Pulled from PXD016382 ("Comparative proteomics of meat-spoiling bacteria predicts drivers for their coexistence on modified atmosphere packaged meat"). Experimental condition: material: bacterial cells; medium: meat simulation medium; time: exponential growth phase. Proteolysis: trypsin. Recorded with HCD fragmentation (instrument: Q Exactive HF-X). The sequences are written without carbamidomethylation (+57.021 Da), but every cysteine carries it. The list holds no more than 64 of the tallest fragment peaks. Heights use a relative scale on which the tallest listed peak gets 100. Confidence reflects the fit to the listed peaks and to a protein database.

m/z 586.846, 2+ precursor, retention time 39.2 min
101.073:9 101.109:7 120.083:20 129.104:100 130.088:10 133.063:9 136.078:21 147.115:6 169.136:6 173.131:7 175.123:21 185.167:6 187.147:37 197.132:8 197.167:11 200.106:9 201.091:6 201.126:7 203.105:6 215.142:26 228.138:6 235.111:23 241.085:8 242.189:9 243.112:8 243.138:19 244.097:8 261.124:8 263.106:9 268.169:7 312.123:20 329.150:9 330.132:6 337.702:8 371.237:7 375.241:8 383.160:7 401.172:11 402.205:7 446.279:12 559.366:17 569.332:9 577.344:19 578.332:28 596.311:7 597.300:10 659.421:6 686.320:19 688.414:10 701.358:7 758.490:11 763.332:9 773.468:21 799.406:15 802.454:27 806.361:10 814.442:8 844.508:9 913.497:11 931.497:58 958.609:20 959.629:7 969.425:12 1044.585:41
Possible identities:
1. KLENELASIR, very strong, 99%
Modifications: none | Elemental formula: C50H89N15O17 | Cleavages seen: 8 of 9 | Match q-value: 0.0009
Interpreted peaks:
a1: 101.109
y1: 175.123
b2: 242.189
b3: 371.237
y3: 375.241
y4: 446.279
y5: 559.366
prec-NH3++: 578.332
b5-H2O: 596.311
b5-NH3: 597.300
y6: 688.414
y7: 802.454
y8: 931.497
y9: 1044.585